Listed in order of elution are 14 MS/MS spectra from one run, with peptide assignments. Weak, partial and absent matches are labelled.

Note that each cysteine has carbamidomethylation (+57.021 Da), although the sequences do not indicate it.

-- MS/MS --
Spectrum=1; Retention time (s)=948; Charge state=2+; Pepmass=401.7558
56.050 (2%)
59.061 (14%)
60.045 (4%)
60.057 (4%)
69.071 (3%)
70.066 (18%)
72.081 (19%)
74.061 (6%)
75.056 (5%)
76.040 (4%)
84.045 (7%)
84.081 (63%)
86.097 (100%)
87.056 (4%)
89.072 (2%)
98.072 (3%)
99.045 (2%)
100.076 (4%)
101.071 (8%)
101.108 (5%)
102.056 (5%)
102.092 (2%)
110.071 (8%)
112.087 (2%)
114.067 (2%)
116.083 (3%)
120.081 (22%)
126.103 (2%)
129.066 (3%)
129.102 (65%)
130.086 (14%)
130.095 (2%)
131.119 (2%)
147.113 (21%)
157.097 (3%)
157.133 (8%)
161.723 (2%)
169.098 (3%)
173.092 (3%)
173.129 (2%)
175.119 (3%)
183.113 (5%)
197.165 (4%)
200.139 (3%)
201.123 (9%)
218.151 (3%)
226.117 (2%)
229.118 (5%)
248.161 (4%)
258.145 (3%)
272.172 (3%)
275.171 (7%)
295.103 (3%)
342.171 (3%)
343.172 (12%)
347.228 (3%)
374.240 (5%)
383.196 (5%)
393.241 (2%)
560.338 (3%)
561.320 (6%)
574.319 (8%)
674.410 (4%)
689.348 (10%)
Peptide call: KLVDVTK, 0.75; alternatively something unlisted, 0.25
Observed mass: 801.497 Da
Peak annotations: V immonium (72.081); T immonium (74.061); K-NH3 immonium (84.081); L/I immonium (86.097); a(1) (101.108); y(1)-H2O (129.102); y(1)-NH3 (130.086); y(1) (147.113); y(2) (248.161); y(3) (347.228); prec-NH3(2+) (393.241); y(5) (561.320); y(6) (674.410)

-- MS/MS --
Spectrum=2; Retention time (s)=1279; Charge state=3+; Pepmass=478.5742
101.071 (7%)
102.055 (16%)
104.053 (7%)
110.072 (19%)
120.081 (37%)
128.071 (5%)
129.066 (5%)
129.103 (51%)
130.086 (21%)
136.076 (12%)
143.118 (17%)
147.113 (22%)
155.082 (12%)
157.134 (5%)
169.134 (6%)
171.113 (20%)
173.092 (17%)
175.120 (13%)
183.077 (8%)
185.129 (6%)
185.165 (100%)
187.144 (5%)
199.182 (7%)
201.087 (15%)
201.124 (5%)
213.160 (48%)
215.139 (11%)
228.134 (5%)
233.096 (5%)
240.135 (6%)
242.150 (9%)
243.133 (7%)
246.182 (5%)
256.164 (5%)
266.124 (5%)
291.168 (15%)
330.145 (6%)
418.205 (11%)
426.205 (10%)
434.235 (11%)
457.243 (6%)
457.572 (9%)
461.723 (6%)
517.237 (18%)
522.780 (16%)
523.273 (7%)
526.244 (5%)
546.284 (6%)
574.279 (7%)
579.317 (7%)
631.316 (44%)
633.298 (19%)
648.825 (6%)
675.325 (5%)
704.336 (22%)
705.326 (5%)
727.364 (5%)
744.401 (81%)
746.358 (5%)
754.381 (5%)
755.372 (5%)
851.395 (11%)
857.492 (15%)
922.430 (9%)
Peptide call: M[+15.9949]ELSNLRPADGSK, 0.90
Theoretical neutral mass: 1432.6980 Da
Intensity explained: 21%
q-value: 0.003
Observed mass: 1432.701 Da
Order taken from the database: M1-E2, S4-L6, P8-D10, G11-S12
Peak annotations: E immonium (102.055); M immonium (104.053); y(1)-H2O (129.103); y(1)-NH3 (130.086); y(1) (147.113); y(3) (291.168); prec-CH4SO(3+) (457.243); y(10)(2+) (522.780); y(6) (574.279); y(11)(2+) (579.317); b(6) (704.336)
Probably mixed in: VLLNVNER, charge 2, m/z 478.78; its peaks: y(1) (175.120); b(2) (213.160); y(3) (418.205); y(5) (631.316); y(6) (744.401); y(7) (857.492)

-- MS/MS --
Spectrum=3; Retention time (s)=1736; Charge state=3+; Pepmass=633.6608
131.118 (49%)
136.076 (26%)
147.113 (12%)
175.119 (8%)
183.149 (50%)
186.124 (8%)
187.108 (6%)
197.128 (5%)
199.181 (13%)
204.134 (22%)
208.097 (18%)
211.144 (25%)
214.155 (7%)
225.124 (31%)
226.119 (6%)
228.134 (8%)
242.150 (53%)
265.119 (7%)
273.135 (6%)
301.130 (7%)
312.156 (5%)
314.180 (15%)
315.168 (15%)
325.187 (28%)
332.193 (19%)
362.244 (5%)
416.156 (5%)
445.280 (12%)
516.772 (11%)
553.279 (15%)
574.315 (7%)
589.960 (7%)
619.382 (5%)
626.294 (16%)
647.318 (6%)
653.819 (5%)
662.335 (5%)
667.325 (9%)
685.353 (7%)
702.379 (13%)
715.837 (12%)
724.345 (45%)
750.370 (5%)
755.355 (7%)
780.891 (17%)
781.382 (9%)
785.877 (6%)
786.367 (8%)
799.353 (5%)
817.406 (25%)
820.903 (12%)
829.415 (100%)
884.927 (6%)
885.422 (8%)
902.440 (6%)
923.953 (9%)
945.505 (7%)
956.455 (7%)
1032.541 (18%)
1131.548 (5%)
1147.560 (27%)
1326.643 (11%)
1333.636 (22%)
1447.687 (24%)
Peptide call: LQPINWDSKDQELQGK, 0.99
Theoretical neutral mass: 1897.9534 Da
Intensity explained: 75%
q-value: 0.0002
Observed mass: 1897.961 Da
Order taken from the database: L1-Q2
Peak annotations: y(1) (147.113); int. PI-CO (183.149); y(2)-H2O (186.124); y(2)-NH3 (187.108); y(2) (204.134); int. PI (211.144); a(2) (214.155); b(2)-NH3 (225.124); int. QP (226.119); int. IN (228.134); b(2) (242.150); int. NW-CO (273.135); int. NW (301.130); y(3)-H2O (314.180); y(3)-NH3 (315.168); int. PIN (325.187); y(3) (332.193); int. NWD (416.156); y(4) (445.280); y(9)(2+) (516.772); y(14)(3+) (553.279); y(5) (574.315); int. PINWD (626.294); y(11)(2+) (667.325); y(6)-NH3 (685.353); y(6) (702.379); y(12)-NH3(2+) (715.837); y(12)(2+) (724.345); y(13)(2+) (780.891); y(7) (817.406); y(14)-NH3(2+) (820.903); y(14)(2+) (829.415); y(15)-NH3(2+) (884.927); y(15)-NH3(2+) isotope (885.422); y(8) (945.505); y(9) (1032.541); y(10) (1147.560); y(11) (1333.636); y(12) (1447.687)

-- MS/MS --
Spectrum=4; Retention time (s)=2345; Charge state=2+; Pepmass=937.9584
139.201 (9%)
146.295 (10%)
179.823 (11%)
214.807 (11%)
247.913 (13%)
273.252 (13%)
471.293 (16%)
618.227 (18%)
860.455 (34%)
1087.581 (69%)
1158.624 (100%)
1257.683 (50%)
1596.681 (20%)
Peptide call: AGDADGMVAGAVNSSANVLR, 0.60; alternatively something unlisted, 0.40
Observed mass: 1873.902 Da
Peak annotations: y(8) (860.455); y(11) (1087.581); y(12) (1158.624); y(13) (1257.683)

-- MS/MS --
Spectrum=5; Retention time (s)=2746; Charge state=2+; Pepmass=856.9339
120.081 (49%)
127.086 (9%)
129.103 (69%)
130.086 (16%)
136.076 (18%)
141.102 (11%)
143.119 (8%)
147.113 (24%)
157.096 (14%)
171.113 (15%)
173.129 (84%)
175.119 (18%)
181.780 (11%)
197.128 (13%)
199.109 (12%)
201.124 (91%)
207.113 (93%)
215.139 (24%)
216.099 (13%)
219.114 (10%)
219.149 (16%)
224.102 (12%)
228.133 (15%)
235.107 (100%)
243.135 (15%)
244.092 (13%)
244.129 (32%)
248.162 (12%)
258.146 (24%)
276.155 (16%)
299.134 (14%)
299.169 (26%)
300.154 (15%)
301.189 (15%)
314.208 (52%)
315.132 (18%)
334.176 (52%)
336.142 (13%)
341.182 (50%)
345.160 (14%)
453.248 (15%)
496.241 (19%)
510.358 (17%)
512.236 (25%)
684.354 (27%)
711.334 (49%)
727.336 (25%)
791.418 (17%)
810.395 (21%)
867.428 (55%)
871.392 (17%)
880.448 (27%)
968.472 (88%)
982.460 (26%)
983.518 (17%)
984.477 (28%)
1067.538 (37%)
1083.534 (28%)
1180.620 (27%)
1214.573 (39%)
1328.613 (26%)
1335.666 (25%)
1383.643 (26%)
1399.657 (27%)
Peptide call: SLIANM[+15.9949]VTGVSQGYEK, 0.99
Theoretical neutral mass: 1711.8451 Da
Intensity explained: 44%
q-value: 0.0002
Observed mass: 1711.853 Da
Order taken from the database: S1-L2, S11-Q12, G13-Y14
Peak annotations: y(1)-H2O (129.103); y(1)-NH3 (130.086); Y immonium (136.076); y(1) (147.113); a(2) (173.129); b(2) (201.124); int. GVS (244.129); y(2)-H2O (258.146); y(2) (276.155); int. IAN (299.169); b(3) (314.208); y(4) (496.241); y(6) (711.334); y(7) (810.395); y(8) (867.428); y(9) (968.472); y(10) (1067.538); y(11) (1214.573); y(12) (1328.613); y(13) (1399.657)

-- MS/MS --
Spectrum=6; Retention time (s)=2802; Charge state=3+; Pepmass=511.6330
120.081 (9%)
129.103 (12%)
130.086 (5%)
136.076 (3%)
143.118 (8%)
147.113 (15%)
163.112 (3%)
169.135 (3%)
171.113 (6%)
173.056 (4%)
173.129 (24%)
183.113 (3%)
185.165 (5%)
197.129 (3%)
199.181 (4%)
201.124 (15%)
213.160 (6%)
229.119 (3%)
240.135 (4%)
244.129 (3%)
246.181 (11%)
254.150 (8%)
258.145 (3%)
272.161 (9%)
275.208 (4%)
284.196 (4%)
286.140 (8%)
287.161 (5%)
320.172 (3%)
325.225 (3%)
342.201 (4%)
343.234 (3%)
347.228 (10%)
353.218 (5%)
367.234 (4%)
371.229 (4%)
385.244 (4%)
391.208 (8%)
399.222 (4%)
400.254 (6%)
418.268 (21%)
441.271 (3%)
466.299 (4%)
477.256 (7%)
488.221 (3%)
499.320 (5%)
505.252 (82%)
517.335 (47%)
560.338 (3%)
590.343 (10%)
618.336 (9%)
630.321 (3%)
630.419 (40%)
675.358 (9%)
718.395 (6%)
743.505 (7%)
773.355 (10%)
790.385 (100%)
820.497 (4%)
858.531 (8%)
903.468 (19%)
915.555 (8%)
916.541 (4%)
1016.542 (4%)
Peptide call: RYANIGDIIVATVK, 0.99
Theoretical neutral mass: 1531.8722 Da
Intensity explained: 83%
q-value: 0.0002
Observed mass: 1531.877 Da
Order taken from the database: R1-Y2
Peak annotations: y(1)-H2O (129.103); y(1)-NH3 (130.086); Y immonium (136.076); int. IG-CO (143.118); y(1) (147.113); int. IG (171.113); int. GD (173.056); int. IV-CO (185.165); y(4)-NH3(2+) (201.124); int. IV (213.160); int. DI (229.119); y(2) (246.181); int. VAT-H2O (254.150); int. VAT (272.161); int. IVA (284.196); int. IGD (286.140); b(2) (320.172); int. DII (342.201); y(3) (347.228); int. VATV (371.229); int. IVAT (385.244); b(3) (391.208); int. IGDI (399.222); y(4)-H2O (400.254); y(4) (418.268); int. DIIV (441.271); a(4) (477.256); b(4)-NH3 (488.221); y(5)-H2O (499.320); b(4) (505.252); y(5) (517.335); a(5) (590.343); b(5) (618.336); y(6) (630.419); b(6) (675.358); y(7) (743.505); b(7)-NH3 (773.355); b(7) (790.385); y(8) (858.531); b(8) (903.468); y(9) (915.555)

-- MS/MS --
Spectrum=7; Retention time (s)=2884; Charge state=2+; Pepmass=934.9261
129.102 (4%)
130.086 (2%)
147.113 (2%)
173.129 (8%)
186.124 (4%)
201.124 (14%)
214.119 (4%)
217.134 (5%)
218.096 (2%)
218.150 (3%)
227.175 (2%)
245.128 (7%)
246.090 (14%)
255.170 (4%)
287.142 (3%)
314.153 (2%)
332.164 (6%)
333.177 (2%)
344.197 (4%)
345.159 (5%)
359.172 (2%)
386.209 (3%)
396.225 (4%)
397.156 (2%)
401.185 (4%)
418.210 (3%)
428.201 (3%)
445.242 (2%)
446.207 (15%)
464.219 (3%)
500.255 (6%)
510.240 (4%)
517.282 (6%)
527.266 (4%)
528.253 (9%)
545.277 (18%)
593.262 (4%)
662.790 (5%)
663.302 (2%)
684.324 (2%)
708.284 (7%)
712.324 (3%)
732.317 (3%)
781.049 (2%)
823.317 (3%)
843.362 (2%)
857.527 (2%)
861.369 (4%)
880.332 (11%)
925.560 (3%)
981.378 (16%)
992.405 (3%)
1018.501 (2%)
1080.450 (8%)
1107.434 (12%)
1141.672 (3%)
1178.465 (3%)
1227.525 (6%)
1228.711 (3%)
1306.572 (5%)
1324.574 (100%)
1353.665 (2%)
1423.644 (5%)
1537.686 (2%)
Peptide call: SLMNVPFVTGDDEMDAK, 0.99
Theoretical neutral mass: 1867.8332 Da
Intensity explained: 80%
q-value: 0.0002
Observed mass: 1867.838 Da
Order taken from the database: S1-L2
Peak annotations: y(1)-H2O (129.102); y(1)-NH3 (130.086); y(1) (147.113); a(2) (173.129); int. NV-CO (186.124); b(2) (201.124); int. NV (214.119); int. PF-CO (217.134); int. MN-CO (218.096); y(2) (218.150); int. PF (245.128); int. MN (246.090); b(3)-H2O (314.153); b(3) (332.164); y(3) (333.177); int. VPF (344.197); int. MNV (345.159); a(4) (418.210); b(4)-H2O (428.201); int. PFVT (445.242); b(4) (446.207); y(4) (464.219); a(5) (517.282); b(5)-H2O (527.266); b(5)-NH3 (528.253); b(5) (545.277); y(5) (593.262); y(12)(2+) (662.790); y(6) (708.284); y(13)(2+) (712.324); y(7) (823.317); y(8) (880.332); y(9) (981.378); y(10) (1080.450); y(11) (1227.525); y(12)-H2O (1306.572); y(12) (1324.574); y(13) (1423.644); y(14) (1537.686)

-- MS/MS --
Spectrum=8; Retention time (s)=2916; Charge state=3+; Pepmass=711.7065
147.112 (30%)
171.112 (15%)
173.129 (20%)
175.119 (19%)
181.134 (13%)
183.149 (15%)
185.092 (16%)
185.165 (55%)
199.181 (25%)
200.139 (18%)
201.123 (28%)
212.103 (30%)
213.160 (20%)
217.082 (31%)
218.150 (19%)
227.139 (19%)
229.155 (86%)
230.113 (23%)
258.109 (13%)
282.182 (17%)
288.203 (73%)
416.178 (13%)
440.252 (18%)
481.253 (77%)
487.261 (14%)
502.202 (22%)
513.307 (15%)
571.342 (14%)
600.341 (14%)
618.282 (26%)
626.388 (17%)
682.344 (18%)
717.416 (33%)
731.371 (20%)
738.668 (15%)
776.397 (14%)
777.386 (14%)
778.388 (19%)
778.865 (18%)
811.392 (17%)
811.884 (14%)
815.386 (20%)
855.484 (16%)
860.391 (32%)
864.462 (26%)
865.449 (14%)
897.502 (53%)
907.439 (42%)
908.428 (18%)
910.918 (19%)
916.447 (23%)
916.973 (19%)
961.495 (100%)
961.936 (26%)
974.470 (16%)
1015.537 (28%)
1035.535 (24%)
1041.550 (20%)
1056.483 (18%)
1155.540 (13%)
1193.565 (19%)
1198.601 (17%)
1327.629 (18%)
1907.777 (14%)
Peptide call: IITQGISAAADMPM[+15.9949]AADSLIK, 0.90
Theoretical neutral mass: 2132.0857 Da
Intensity explained: 30%
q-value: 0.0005
Observed mass: 2132.098 Da
Order taken from the database: I1-G5, S7-A9, A10-D11, A15-I20
Peak annotations: y(1) (147.112); a(2) (199.181); int. SAA-H2O (212.103); int. SAA (230.113); int. AAD (258.109); y(9)(2+) (481.253); b(5) (513.307); b(6) (626.388); y(7) (717.416); b(9) (855.484); y(8) (864.462); y(9)-CH4SO (897.502); y(9) (961.495); b(11) (1041.550)

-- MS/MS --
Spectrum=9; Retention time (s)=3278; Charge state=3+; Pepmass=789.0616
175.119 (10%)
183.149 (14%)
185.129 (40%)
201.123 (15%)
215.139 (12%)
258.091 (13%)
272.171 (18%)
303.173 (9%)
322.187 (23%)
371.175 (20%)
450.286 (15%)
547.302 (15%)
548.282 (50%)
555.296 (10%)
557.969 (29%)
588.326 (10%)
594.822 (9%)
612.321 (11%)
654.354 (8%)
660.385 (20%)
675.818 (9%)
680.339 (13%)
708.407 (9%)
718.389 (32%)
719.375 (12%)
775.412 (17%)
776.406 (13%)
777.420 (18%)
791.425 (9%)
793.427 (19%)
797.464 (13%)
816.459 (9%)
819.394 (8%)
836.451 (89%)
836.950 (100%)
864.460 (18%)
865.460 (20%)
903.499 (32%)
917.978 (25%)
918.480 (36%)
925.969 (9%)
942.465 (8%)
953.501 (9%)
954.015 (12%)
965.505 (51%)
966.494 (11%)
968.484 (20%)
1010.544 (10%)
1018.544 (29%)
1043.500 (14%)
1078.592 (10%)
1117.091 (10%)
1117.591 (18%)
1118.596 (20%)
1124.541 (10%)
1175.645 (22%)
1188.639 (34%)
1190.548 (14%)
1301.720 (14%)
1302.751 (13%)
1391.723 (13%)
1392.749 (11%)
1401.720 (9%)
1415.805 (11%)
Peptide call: KLTYM[+15.9949]QFDM[+15.9949]PLTAIDDFRK, 0.90
Theoretical neutral mass: 2364.1494 Da
Intensity explained: 21%
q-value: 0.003
Observed mass: 2364.163 Da
Order taken from the database: K1-D8, F17-K19
Peak annotations: y(3) (450.286); y(4)-H2O (547.302); y(4)-NH3 (548.282); y(10)(2+) (588.326); y(5) (680.339); y(6)-H2O (775.412); y(6) (793.427); y(7) (864.460); y(8) (965.505); b(8) (1043.500); y(9) (1078.592); y(10) (1175.645)

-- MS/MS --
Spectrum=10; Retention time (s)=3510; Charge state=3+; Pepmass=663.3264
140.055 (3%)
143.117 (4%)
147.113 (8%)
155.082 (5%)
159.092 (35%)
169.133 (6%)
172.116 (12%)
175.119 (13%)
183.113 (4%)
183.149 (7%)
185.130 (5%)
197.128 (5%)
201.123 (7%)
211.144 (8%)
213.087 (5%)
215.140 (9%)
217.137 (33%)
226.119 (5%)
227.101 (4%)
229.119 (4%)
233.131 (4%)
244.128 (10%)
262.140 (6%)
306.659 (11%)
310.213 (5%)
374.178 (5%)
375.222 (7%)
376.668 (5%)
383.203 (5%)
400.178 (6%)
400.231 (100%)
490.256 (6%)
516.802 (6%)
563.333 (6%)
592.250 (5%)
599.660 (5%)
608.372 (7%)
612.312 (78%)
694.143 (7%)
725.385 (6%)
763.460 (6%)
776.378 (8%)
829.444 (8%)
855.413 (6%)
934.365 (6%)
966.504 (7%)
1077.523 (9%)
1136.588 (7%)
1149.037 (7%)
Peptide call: IMELM[+15.9949]AAVDSWIPDPQR, 0.80; alternatively IM[+15.9949]ELMAAVDSWIPDPQR, 0.10
The peaks do not settle the modification site.
Observed mass: 1986.957 Da
Peak annotations, assuming the first: W immonium (159.092); y(1) (175.119); int. IP-CO (183.149); int. IP (211.144); int. PD (213.087); a(2) (217.137); int. PQ (226.119); y(5)(2+) (306.659); b(3) (374.178); y(3)-NH3 (383.203); y(3) (400.231); y(5) (612.312); y(6) (725.385); b(7) (776.378)

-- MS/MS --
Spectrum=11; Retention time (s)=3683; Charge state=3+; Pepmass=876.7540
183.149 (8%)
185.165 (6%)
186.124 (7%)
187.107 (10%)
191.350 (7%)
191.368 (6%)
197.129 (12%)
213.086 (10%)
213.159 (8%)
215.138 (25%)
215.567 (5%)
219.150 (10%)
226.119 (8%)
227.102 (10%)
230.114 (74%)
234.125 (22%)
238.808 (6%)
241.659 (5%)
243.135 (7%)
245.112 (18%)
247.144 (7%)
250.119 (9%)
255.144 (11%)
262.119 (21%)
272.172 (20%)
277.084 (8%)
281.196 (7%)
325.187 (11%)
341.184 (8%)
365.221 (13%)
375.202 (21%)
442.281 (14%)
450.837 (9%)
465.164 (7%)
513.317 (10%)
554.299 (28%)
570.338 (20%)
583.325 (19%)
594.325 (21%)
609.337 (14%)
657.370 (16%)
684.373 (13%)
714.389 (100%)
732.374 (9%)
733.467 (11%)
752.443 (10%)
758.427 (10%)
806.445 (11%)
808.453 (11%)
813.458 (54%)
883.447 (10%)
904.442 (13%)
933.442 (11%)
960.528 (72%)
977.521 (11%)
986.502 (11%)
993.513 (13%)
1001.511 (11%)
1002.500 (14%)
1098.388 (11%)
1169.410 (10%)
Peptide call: SVTIDELM[+15.9949]EDGYEAVFVGSGAGLPR, 0.90
Theoretical neutral mass: 2627.2425 Da
Intensity explained: 34%
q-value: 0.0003
Observed mass: 2627.240 Da
Order taken from the database: S1-V2, T3-V15, G22-L23, P24-R25
Peak annotations: b(2) (187.107); y(2)-NH3 (255.144); y(2) (272.172); y(4) (442.281); int. EDGY (465.164); y(5) (513.317); y(6) (570.338); y(7) (657.370); y(8) (714.389); y(9) (813.458); y(10) (960.528)

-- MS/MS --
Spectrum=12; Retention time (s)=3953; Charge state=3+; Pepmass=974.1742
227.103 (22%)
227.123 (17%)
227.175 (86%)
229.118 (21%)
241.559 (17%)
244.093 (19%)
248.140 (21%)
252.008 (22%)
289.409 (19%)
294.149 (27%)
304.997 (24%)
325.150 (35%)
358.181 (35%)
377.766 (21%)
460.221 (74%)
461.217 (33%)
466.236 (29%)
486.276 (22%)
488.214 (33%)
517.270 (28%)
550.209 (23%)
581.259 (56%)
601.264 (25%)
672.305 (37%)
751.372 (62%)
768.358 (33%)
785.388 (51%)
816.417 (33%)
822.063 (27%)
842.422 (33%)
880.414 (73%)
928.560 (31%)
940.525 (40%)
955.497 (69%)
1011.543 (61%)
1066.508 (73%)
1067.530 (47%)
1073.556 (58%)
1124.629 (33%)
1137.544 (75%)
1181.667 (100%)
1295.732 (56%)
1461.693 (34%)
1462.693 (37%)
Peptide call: ILIPMINEAIGIYADGVASVEGIDTAM[+15.9949]K, 0.90
Theoretical neutral mass: 2919.4973 Da
Intensity explained: 37%
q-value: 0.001
Observed mass: 2919.501 Da
Order taken from the database: I3-V17, S19-V20, G22-I23, T25-A26, M27-K28
Peak annotations: b(2) (227.175); int. ADG (244.093); y(2) (294.149); y(4) (466.236); int. MINE (488.214); y(5) (581.259); y(7) (751.372); y(8) (880.414); y(10) (1066.508); y(11)-CH4SO (1073.556); y(11) (1137.544); y(15)-H2O (1461.693); y(15)-NH3 (1462.693)

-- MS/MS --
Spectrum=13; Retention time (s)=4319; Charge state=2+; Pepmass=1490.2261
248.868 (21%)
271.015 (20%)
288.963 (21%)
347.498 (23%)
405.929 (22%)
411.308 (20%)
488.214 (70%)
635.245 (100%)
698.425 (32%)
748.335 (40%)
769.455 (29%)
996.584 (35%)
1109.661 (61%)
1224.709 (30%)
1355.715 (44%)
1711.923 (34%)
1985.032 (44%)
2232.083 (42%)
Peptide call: [-17.0265]-QTGFAM[+15.9949]LCSSSVQEVMDLGAVAHLSTIK, 0.90
Theoretical neutral mass: 2978.4188 Da
Intensity explained: 82%
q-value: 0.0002
Observed mass: 2978.438 Da
Order taken from the database: Q1-A5, C8-S9, S10-V12, Q13-V15, G19-V21, H23-K28
Peak annotations: b(5) (488.214); b(6) (635.245); y(6) (698.425); b(7) (748.335); y(7) (769.455); y(10) (996.584); y(11) (1109.661); y(12) (1224.709); y(13) (1355.715); y(16) (1711.923); y(19) (1985.032); y(21) (2232.083)

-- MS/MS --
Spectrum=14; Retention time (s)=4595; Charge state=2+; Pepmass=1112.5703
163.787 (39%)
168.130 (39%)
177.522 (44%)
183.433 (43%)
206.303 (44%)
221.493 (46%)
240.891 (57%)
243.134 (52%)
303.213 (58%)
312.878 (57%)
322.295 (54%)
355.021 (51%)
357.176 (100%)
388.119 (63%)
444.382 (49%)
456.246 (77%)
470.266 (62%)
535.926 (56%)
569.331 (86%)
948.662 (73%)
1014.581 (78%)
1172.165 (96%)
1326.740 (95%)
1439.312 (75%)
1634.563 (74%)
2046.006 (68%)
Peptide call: unidentified
Observed mass: 2223.126 Da

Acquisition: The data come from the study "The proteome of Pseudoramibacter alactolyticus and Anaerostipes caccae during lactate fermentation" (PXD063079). Species in the dataset: Anaerostipes caccae and Pseudoramibacter alactolyticus. Sample details: material: cells; time: mid-exponential phase. Enzymatic digestion was performed using trypsin. Fragmentation was carried out by HCD, with Q Exactive as the instrument.